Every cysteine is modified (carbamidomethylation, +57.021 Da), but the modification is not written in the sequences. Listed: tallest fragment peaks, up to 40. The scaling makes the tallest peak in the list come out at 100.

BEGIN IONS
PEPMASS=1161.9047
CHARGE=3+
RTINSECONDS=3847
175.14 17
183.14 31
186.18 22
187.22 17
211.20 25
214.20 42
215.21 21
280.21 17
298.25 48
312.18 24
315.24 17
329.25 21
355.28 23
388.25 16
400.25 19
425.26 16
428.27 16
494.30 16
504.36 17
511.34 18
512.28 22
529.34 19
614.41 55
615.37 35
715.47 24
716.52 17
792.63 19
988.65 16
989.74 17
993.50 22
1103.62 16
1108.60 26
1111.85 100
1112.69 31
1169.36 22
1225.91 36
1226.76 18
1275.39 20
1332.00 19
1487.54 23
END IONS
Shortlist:
* VNPLSPVDLVIDHSVTVDRFGDDEAFEENVR | very likely, 90%
Molecular formula: C152H235N41O53; Monoisotopic mass: 3482.6954 Da; Mass error: -0.9 ppm; Intensity explained: 42%; Bonds covered: 12 of 30; From protein: Aconitate hydratase A (acnA, P25516); Species: Escherichia coli; Precursor neutral mass: 3482.692 Da; Stretches of unproven order: V1-N2, P3-S5, P6-D8, H13-D18, R19-D22, E24-E28, N29-V30
Fragment assignments: 175.14 y1, 388.25 y3, 993.50 y8, 1108.60 y9, 792.63 y13(2+), 1111.85 y19(2+), 1169.36 y20(2+), 1225.91 y21(2+), 1275.39 y22(2+), 1332.00 y23(2+), 1487.54 y26(2+), 214.20 b2, 511.34 b5, 494.30 b5-NH3, 186.18 a2

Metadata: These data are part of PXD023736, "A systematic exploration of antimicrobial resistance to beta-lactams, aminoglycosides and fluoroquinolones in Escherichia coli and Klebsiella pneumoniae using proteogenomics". Taxon: Escherichia coli. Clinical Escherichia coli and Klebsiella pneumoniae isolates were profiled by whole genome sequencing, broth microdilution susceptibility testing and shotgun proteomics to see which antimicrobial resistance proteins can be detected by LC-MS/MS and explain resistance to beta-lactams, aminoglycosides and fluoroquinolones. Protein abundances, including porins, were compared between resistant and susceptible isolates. Overnight Mueller-Hinton II broth cultures pelleted; lysis in deoxycholate buffer with heat and sonication, reduction, alkylation, acetone precipitation, trypsin digestion; nano-LC C18 90-min gradient, Orbitrap Fusion Lumos DDA, HCD with ion trap MS/MS. Sample conditions: material: cell pellet; medium: Mueller-Hinton II broth; time: overnight culture. The protease used was trypsin. Spectra from Orbitrap Fusion Lumos, fragmentation method HCD. Low-resolution MS/MS; allow 0.5 m/z on fragment masses.